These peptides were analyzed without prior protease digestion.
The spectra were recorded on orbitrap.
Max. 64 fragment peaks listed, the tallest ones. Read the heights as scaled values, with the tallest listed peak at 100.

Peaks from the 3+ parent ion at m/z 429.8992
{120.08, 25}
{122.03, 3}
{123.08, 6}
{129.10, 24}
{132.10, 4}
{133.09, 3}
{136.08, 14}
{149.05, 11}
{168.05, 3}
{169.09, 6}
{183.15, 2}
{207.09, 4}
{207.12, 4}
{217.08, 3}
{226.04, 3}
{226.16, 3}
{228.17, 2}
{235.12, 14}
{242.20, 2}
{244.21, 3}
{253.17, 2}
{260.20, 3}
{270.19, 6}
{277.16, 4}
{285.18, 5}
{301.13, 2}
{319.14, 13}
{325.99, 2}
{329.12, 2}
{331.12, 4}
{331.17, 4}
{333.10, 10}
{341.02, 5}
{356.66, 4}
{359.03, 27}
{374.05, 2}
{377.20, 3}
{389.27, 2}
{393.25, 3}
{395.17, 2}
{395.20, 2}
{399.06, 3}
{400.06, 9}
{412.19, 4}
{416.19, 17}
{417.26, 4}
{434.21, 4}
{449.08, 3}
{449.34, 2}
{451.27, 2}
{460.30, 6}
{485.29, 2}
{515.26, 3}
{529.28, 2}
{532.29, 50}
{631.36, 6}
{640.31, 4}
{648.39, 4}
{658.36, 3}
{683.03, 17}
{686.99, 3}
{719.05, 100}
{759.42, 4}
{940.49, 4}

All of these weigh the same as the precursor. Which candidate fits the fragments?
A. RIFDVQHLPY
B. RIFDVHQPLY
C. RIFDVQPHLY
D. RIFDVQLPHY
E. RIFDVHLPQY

Chosen: D (RIFDVQLPHY). Matched b and y ions by option: 6 for A, 4 for B, 6 for C, 8 for D and 4 for E.

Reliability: 99%
Peaks accounted for: 319.14 = y(2), 416.19 = y(3), 529.28 = y(4), 270.19 = b(2), 417.26 = b(3), 532.29 = b(4), 631.36 = b(5), 759.42 = b(6), 301.13 = y(2)-H2O, 640.31 = y(5)-NH3, 253.17 = b(2)-NH3, 515.26 = b(4)-NH3, 242.20 = a(2), 389.27 = a(3), 120.08 = imm. F, 136.08 = imm. Y